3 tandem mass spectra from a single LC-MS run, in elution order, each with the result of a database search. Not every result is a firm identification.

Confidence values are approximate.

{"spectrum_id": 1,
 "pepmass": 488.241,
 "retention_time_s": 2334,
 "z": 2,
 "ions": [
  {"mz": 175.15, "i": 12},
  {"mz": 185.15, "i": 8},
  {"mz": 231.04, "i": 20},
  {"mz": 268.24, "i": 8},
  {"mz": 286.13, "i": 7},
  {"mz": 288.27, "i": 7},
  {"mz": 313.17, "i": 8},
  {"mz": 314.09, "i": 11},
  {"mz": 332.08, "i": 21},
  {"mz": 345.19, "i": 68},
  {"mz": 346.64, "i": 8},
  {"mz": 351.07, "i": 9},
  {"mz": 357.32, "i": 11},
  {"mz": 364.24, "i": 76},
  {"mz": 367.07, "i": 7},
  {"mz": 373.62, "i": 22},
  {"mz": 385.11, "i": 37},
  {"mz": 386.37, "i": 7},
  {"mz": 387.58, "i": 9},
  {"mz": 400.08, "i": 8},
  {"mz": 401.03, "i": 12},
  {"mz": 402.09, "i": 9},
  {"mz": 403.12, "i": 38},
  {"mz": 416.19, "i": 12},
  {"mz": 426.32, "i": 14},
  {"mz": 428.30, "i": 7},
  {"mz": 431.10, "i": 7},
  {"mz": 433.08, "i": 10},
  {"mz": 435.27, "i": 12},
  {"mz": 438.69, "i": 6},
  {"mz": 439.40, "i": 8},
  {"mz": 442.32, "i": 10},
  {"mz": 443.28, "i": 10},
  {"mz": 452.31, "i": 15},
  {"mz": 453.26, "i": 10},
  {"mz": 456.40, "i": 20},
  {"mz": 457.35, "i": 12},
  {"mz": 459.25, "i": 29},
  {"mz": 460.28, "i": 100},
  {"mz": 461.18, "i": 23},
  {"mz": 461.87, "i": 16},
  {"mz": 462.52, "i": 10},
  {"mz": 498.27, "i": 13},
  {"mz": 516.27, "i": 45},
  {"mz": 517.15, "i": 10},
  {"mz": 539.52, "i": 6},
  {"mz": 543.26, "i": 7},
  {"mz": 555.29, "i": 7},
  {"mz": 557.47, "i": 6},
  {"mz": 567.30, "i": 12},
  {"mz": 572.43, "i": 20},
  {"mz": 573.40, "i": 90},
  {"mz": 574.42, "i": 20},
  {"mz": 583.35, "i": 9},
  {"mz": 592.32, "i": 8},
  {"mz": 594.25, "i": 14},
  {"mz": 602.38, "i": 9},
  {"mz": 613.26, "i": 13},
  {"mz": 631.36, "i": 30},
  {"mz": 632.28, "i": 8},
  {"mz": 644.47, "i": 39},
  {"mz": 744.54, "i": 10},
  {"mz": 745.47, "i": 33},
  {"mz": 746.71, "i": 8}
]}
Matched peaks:
- y1 +R, 175.15
- y3 +VE, 403.12
- y4 +G, 460.28
- y7 +GGG, 631.36
- y9 +GG, 745.47
- b2 +MV, 231.04
- b3 +G, 288.27
- b4 +G, 345.19
- b6 +GG, 459.25
- b7 +G, 516.27
- b8 +G, 573.40
- y2-H2O, 286.13
- y3-NH3, 386.37
- y4-H2O, 442.32
- b7-H2O, 498.27
- b8-H2O, 555.29
- y4 isotope, 461.18
- b7 isotope, 517.15
- y7 isotope, 632.28
Shortlist: {"MVGGGGGGVER": 0.90}
Modified residues: none
Chemical formula: C38H66N14O14S
Calculated mass: 974.4604 Da
Cleavages seen: 7 of 10
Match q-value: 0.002
Protein match: RING-type E3 ubiquitin transferase (LOC107050103, A0A8V0XAL1)
Observed mass: 974.467 Da
Order taken from the database: M1-V2, V9-E10

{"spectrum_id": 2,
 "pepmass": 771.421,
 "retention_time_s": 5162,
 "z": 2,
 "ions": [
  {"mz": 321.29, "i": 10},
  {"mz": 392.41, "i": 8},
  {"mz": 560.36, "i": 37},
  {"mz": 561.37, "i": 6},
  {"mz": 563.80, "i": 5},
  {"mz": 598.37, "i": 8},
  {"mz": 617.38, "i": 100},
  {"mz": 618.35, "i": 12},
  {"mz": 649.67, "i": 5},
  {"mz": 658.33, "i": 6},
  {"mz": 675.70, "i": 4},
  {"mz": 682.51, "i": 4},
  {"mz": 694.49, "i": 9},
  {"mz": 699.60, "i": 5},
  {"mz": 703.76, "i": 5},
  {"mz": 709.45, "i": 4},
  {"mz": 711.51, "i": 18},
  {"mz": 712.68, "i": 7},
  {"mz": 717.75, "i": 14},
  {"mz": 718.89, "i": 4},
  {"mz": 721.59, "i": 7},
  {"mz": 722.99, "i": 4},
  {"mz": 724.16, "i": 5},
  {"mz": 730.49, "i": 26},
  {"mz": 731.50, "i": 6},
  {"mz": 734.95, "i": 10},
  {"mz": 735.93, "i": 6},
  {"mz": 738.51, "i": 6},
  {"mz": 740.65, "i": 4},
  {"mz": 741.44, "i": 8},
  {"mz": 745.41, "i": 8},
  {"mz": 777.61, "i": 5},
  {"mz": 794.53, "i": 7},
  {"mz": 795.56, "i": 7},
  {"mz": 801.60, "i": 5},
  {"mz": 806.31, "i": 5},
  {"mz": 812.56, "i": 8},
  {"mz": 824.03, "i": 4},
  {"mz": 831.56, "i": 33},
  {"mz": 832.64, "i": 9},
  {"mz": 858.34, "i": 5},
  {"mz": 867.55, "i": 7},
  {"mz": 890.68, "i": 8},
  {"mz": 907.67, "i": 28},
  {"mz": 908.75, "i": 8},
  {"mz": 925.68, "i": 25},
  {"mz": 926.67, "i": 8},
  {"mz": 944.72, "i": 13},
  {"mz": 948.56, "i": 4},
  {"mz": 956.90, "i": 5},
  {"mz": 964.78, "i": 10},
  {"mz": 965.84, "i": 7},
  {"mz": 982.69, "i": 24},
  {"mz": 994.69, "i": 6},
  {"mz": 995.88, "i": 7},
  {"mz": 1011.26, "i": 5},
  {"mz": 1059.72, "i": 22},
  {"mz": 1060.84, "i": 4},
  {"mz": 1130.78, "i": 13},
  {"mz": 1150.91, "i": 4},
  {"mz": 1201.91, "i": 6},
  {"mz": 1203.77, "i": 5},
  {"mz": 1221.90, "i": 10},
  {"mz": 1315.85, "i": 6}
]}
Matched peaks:
- y2 +C(pam)K, 321.29
- y3 +A, 392.41
- y5 +PA, 560.36
- y6 +G, 617.38
- y7 +L, 730.49
- y8 +T, 831.56
- y9 +L, 944.72
- y10 +D, 1059.72
- y11 +A, 1130.78
- y13 +NA, 1315.85
- b6, 598.37
- b7 +L, 711.51
- b8 +T, 812.56
- b9 +L, 925.68
- b10 +G, 982.69
- b12 +PA, 1150.91
- b13 +A, 1221.90
- b7-NH3, 694.49
- b8-H2O, 794.53
- b8-NH3, 795.56
- b9-H2O, 907.67
- b10-H2O, 964.78
- b13-H2O, 1203.77
- y5 isotope, 561.37
- y6 isotope, 618.35
- b7 isotope, 712.68
- y7 isotope, 731.50
- y8 isotope, 832.64
- b10-H2O isotope, 965.84
- y10 isotope, 1060.84
Shortlist: {"LINAADLTLGPAAC(pam)K": 0.75}
Observed mass: 1540.827 Da

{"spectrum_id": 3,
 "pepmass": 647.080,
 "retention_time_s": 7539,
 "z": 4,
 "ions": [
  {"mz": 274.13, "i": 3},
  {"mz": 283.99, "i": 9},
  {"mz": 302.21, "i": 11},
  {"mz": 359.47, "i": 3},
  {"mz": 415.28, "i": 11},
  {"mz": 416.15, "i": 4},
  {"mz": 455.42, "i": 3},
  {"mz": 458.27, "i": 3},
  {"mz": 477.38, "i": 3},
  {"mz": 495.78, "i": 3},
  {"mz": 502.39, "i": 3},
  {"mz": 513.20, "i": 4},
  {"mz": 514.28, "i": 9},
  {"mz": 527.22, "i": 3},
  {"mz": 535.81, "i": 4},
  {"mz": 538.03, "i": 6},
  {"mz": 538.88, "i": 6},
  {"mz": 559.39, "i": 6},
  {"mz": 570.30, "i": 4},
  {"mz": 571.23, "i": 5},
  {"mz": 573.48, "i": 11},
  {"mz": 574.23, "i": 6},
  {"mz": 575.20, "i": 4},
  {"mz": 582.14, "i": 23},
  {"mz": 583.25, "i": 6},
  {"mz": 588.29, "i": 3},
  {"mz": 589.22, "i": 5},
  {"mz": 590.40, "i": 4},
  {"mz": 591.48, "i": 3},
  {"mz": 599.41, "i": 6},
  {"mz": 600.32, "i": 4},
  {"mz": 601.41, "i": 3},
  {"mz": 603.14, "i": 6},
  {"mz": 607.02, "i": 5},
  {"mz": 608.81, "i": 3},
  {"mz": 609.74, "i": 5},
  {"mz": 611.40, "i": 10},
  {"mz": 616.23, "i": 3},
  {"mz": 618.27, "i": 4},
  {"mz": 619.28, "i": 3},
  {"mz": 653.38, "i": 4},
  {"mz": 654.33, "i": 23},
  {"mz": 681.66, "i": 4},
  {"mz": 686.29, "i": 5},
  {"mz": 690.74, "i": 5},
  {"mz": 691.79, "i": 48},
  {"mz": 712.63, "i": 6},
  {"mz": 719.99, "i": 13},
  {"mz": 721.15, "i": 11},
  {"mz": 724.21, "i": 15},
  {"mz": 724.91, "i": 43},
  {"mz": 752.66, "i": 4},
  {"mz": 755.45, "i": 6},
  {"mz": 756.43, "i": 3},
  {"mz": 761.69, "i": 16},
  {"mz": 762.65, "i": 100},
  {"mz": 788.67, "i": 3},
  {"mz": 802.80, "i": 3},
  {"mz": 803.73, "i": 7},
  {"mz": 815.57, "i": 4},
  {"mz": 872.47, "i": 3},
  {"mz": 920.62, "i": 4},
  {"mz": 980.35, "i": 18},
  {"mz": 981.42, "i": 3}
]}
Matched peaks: none made
Shortlist: unknown
Observed mass: 2584.291 Da

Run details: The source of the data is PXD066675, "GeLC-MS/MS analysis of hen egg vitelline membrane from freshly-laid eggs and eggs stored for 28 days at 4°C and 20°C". Derived from Gallus gallus. Experimental condition: strain: Lohmann Tradition laying hens; material: egg vitelline membrane; time: 28 days storage; treatment: storage at 20 °C. Enzyme: trypsin. Instrument = LTQ Orbitrap Velos. Fragment m/z values are accurate only to about 0.5.